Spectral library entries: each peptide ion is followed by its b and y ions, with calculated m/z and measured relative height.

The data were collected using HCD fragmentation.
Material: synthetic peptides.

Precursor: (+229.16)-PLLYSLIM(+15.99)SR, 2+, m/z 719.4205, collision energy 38
175.119(66.0) [y1]
262.151(33.0) [y2]
327.223(7.0) [b1]
409.186(3.0) [y3]
440.307(100.0) [b2]
522.270(3.0) [y4]
553.391(91.0) [b3]
635.354(3.0) [y5]
716.454(46.0) [b4]
722.387(7.0) [y6]
803.486(68.0) [b5]
885.450(12.0) [y7]
916.570(66.0) [b6]
998.534(8.0) [y8]
1029.655(29.0) [b7]
1111.618(3.0) [y9]
1176.690(3.0) [b8]
1263.722(3.0) [b9]

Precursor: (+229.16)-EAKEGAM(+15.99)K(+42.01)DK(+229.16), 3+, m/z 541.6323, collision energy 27
331.208(24.0) [y3^2]
376.276(39.0) [y1]
404.725(97.0) [y4^2]
408.227(10.0) [b6^2]
440.244(23.0) [y5^2]
468.755(19.0) [y6^2]
481.744(18.0) [b7^2]
491.303(100.0) [y2]
533.276(12.0) [y7^2]
558.345(7.0) [b3]
566.797(17.0) [b8^2]
624.311(12.0) [b9^2]
661.408(73.0) [y3]
687.387(18.0) [b4]
744.409(10.0) [b5]
808.444(16.0) [y4]
815.446(30.0) [b6]

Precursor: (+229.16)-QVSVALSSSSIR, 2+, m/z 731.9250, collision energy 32
175.119(52.7) [y1]
288.203(7.3) [y2]
358.229(100.0) [b1]
375.235(1.8) [y3]
457.297(50.9) [b2]
462.267(3.6) [y4]
544.329(29.1) [b3]
549.299(3.6) [y5]
636.331(14.6) [y6]
643.398(29.1) [b4]
714.435(52.7) [b5]
749.415(14.6) [y7]
820.452(41.8) [y8]
827.519(29.1) [b6]
914.551(14.6) [b7]
919.521(20.0) [y9]
1001.583(7.3) [b8]
1006.553(74.6) [y10]
1088.615(9.1) [b9]
1105.621(85.4) [y11]
1175.647(12.7) [b10]

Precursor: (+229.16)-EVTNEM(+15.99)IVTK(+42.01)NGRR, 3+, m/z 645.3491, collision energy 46
175.119(100.0) [y1]
194.624(4.0) [y3^2]
251.646(4.0) [y4^2]
331.220(36.0) [y2]
336.699(27.0) [y5^2]
359.213(90.0) [b1]
387.222(9.0) [y6^2]
388.242(6.0) [y3]
436.757(4.0) [y7^2]
458.281(71.0) [b2]
493.299(4.0) [y8^2]
502.284(5.0) [y4]
559.329(61.0) [b3]
672.390(12.0) [y5]
673.372(88.0) [b4]
688.359(3.0) [y11^2]
773.438(11.0) [y6]
802.414(80.0) [b5]
872.506(6.0) [y7]
949.450(4.0) [b6]

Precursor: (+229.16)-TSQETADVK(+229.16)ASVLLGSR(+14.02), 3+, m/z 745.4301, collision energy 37
189.135(4.0) [y1]
331.218(2.0) [b1]
418.250(1.0) [b2]
546.308(1.0) [b3]
587.379(1.0) [y9^2]
636.914(14.0) [y10^2]
675.351(2.0) [b4]
694.427(1.0) [y11^2]
709.898(4.0) [b9^2]
745.417(100.0) [b10^2]
776.399(1.0) [b5]
780.470(2.0) [y13^2]
788.933(2.0) [b11^2]
816.494(2.0) [y8]
838.467(3.0) [b12^2]
844.991(1.0) [y14^2]
895.009(2.0) [b13^2]
952.536(3.0) [y16^2]
962.463(7.0) [b7]
1023.578(1.0) [b16^2]

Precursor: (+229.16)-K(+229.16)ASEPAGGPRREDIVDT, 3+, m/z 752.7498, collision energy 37
120.066(7.7) [y1]
235.092(11.5) [y2]
329.736(3.8) [b2^2]
373.252(19.2) [b3^2]
437.774(57.7) [b4^2]
486.300(11.5) [b5^2]
521.818(15.4) [b6^2]
550.329(7.7) [b7^2]
578.840(7.7) [b8^2]
587.428(15.4) [b1]
607.810(3.8) [y11^2]
627.366(3.8) [b9^2]
658.465(7.7) [b2]
691.855(100.0) [y13^2]
705.417(7.7) [b10^2]
745.497(11.5) [b3]
835.411(7.7) [y16^2]
874.540(69.2) [b4]
905.502(7.7) [b13^2]

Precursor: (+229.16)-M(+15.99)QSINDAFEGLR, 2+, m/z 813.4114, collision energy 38
175.119(66.0) [y1]
288.203(4.0) [y2]
345.224(76.0) [y3]
377.206(10.0) [b1]
474.267(7.0) [y4]
505.264(3.0) [b2]
561.283(1.0) [y10^2]
592.296(5.0) [b3]
621.336(6.0) [y5]
692.373(100.0) [y6]
705.380(4.0) [b4]
807.400(7.0) [y7]
921.442(12.0) [y8]
934.450(5.0) [b6]
1005.487(4.0) [b7]
1034.526(10.0) [y9]
1121.559(13.0) [y10]
1152.556(1.0) [b8]
1249.617(10.0) [y11]
1281.598(1.0) [b9]

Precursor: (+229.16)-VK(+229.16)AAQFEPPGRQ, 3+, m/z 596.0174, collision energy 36
147.076(13.0) [y1]
229.130(2.0) [y4^2]
277.656(3.0) [y5^2]
303.178(2.0) [y2]
329.239(2.0) [b1]
343.752(3.0) [b2^2]
360.199(2.0) [y3]
379.270(5.0) [b3^2]
414.789(9.0) [b4^2]
457.252(86.0) [y4]
478.818(19.0) [b5^2]
552.352(12.0) [b6^2]
554.305(25.0) [y5]
616.874(29.0) [b7^2]
665.400(100.0) [b8^2]
683.347(3.0) [y6]
713.927(2.0) [b9^2]
729.407(4.0) [y11^2]
742.437(13.0) [b10^2]
830.416(6.0) [y7]
958.474(2.0) [y8]

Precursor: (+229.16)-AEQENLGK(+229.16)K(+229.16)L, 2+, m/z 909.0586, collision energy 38
301.207(70.0) [b1]
430.250(100.0) [b2]
489.360(46.0) [y2]
508.865(10.0) [y5^2]
558.308(48.0) [b3]
565.887(26.0) [y6^2]
630.408(7.0) [y7^2]
664.882(25.0) [b8^2]
687.351(56.0) [b4]
694.437(23.0) [y8^2]
758.959(22.0) [y9^2]
801.394(66.0) [b5]
843.511(52.0) [b9^2]
846.618(21.0) [y3]
903.639(90.0) [y4]
914.478(39.0) [b6]
971.500(19.0) [b7]
1016.723(28.0) [y5]
1130.766(33.0) [y6]
1259.809(20.0) [y7]
1328.757(18.0) [b8]
1387.867(17.0) [y8]
1516.910(14.0) [y9]

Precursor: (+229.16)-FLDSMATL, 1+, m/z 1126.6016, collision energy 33
377.239(42.0) [b1]
490.323(24.0) [b2]
605.350(100.0) [b3]
692.382(52.0) [b4]
823.422(49.0) [b5]
894.459(45.0) [b6]
995.507(18.0) [b7]